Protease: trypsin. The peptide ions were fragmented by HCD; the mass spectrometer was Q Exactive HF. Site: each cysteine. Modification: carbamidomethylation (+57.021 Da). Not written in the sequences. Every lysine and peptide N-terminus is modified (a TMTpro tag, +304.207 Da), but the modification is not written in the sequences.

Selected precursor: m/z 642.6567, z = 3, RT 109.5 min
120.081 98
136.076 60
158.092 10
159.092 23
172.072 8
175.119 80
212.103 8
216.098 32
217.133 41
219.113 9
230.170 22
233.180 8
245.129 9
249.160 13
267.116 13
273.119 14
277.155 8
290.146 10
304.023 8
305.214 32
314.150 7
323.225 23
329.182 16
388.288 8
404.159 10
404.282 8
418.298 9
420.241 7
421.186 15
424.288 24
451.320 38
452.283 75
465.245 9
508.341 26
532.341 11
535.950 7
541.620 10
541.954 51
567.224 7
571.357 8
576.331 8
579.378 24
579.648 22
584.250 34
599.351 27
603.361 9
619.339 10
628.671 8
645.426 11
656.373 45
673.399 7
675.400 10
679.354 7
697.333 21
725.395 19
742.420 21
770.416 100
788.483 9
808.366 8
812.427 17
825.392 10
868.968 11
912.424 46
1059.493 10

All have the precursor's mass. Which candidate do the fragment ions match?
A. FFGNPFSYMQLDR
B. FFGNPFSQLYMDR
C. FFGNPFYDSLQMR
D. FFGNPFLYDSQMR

B, FFGNPFSQLYMDR. The b and y ions that match come to 9 for A, 12 for B, 7 for C and 7 for D.

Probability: 0.99
Ions assigned: 175.119 y1 +R; 290.146 y2 +D; 421.186 y3 +M; 584.250 y4 +Y; 697.333 y5 +L; 825.392 y6 +Q; 912.424 y7 +S; 1059.493 y8 +F; 452.283 b1 +F; 599.351 b2 +F; 656.373 b3 +G; 770.416 b4 +N; 158.092 y1-NH3; 273.119 y2-NH3; 404.159 y3-NH3; 567.224 y4-NH3; 808.366 y6-NH3; 424.288 a1; 571.357 a2; 742.420 a4; 172.072 int(GN); 212.103 int(NP); 216.098 int(SQ); 217.133 int(PF-CO); 245.129 int(PF); 249.160 int(LY-CO); 277.155 int(LY); 329.182 int(SQL); 120.081 immonium F; 136.076 immonium Y; 305.214 cleaved tag